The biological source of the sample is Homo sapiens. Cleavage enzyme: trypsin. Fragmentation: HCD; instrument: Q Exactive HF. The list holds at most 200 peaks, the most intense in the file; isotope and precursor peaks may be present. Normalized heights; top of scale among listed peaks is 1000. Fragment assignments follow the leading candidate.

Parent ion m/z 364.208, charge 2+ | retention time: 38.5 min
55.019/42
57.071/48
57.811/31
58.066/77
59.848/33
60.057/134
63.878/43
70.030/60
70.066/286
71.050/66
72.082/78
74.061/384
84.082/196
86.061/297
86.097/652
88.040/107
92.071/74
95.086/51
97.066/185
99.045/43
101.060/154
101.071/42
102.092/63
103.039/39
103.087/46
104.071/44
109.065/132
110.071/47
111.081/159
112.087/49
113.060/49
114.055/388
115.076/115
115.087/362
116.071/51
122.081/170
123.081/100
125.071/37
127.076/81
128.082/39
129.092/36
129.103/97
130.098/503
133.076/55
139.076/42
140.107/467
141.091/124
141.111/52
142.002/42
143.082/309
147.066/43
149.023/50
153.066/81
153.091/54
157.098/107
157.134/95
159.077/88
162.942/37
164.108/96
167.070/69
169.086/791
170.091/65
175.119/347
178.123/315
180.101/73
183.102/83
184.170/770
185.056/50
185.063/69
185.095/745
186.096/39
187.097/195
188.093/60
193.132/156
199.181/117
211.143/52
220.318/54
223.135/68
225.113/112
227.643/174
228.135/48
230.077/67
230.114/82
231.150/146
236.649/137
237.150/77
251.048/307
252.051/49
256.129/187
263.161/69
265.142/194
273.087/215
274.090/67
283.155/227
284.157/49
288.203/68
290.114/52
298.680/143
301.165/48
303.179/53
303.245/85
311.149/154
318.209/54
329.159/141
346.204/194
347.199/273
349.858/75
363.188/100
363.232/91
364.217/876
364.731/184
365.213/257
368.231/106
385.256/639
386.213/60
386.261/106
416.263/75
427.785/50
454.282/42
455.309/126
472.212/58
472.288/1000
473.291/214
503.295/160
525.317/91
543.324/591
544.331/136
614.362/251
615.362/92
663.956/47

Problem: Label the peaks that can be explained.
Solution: 70.066 (immonium P); 86.061 (a1); 86.097 (immonium L/I); 112.087 (immonium R-17); 114.055 (b1); 157.098 (a2); 175.119 (y1); 185.095 (b2); 186.096 (b2 iso1); 227.643 (y4-18(2+)); 228.135 (a3); 230.114 (int(AAS)); 236.649 (y4(2+)); 237.150 (y4(2+) iso1); 256.129 (b3); 263.161 (y5-18(2+)); 288.203 (y2); 298.680 (y6-18(2+)); 368.231 (y3-17); 385.256 (y3); 386.261 (y3 iso1); 454.282 (y4-18); 472.288 (y4); 473.291 (y4 iso1); 525.317 (y5-18); 543.324 (y5); 544.331 (y5 iso1); 614.362 (y6); 615.362 (y6 iso1)

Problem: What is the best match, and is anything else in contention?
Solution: [+42.0106]-AAASPLR
Match probability: 99%

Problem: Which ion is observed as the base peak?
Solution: The peak at m/z 472.288 comes from y4, that is, the last 4 residues (SPLR), charge 1+.

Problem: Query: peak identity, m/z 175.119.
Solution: m/z 175.119 represents y1, namely the last residue (R), charge 1+.

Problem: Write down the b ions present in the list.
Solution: b1, b2 and b3.

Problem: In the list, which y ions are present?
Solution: y1, y2, y3, y4, y5 and y6.